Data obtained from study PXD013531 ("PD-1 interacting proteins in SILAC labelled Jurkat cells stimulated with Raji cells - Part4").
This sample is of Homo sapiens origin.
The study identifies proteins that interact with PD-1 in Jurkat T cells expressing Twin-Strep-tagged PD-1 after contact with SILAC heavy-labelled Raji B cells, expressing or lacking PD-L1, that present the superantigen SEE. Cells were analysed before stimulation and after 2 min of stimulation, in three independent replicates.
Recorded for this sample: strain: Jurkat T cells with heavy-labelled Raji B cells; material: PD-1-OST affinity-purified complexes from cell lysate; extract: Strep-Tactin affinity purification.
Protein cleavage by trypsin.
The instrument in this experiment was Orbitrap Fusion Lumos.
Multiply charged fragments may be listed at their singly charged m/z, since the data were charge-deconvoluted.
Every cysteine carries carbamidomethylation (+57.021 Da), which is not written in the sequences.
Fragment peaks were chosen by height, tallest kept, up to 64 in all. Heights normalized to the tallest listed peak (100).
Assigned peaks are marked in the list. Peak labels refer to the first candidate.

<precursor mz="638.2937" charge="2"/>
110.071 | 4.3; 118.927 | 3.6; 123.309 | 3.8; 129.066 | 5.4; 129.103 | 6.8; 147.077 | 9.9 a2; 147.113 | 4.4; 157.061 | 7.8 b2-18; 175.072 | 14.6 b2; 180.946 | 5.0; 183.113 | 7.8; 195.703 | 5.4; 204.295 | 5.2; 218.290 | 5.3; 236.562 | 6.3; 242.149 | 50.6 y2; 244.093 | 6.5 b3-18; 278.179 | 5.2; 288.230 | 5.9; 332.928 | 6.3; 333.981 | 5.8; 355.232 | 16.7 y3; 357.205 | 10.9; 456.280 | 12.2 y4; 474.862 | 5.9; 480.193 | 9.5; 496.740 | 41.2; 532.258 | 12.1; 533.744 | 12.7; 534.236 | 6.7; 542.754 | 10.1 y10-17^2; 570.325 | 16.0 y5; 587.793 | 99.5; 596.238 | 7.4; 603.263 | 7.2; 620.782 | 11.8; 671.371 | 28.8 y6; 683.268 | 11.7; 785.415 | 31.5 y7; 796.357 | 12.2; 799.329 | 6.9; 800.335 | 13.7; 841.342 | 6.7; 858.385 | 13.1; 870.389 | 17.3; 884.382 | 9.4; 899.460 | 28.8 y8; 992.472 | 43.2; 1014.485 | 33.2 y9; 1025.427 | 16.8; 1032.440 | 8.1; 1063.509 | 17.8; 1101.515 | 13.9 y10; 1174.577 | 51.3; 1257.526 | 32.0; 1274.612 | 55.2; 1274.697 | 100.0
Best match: SSSDNNTNTLGR[+10.0083] - 99%
Mods: a heavy SILAC label on R12
Formula: C41[13C]6H80N14[15N]4O23
Explained intensity: 28%
Backbone bonds with an ion: 9 of 11
Protein's organism: Homo sapiens